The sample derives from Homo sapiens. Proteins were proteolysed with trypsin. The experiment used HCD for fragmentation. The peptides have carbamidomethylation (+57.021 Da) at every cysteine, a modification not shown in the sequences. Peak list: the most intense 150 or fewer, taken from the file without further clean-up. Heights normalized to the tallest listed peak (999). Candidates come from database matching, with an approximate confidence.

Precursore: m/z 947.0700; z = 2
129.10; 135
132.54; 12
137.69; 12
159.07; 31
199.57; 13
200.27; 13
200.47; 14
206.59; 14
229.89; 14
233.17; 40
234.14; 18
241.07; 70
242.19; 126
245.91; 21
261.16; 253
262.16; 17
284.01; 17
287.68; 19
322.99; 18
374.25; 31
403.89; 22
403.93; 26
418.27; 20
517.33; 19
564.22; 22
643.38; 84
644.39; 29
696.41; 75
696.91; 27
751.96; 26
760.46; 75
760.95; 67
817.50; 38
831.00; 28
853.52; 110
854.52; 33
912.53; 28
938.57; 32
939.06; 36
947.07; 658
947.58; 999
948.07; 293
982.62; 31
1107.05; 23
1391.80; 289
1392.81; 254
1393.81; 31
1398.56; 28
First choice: IFIKPNAQKPLPQALSK [firm, 99%]
Calculated monoisotopic mass: 1892.1248 Da
Error: +0.4 ppm
Intensity explained: 86%
Bond coverage: 8 of 16
Organism: Homo sapiens
Observed mass: 1892.125 Da
Order not shown by the fragments: I1-F2, P5-Q8, P10-L11, P12-Q13, A14-L15, S16-K17
Peak annotations:
y2 +SK 234.14
y4 +AL 418.27
y6 +PQ 643.38
y8 +PL 853.52
y13 1391.80
y13^2 696.41
y14^2 +K 760.46
b2 +IF 261.16
b3 +I 374.25
b8 912.53
y1-H2O 129.10
a2 233.17
precursor-NH3^2 938.57
precursor^2 947.07
IK internal 242.19
b2 13C 262.16
y13^2 13C 696.91
y14^2 13C 760.95
y8 13C 854.52
precursor^2 13C 947.58
precursor^2 13C2 948.07
y13 13C 1392.81
y13 13C2 1393.81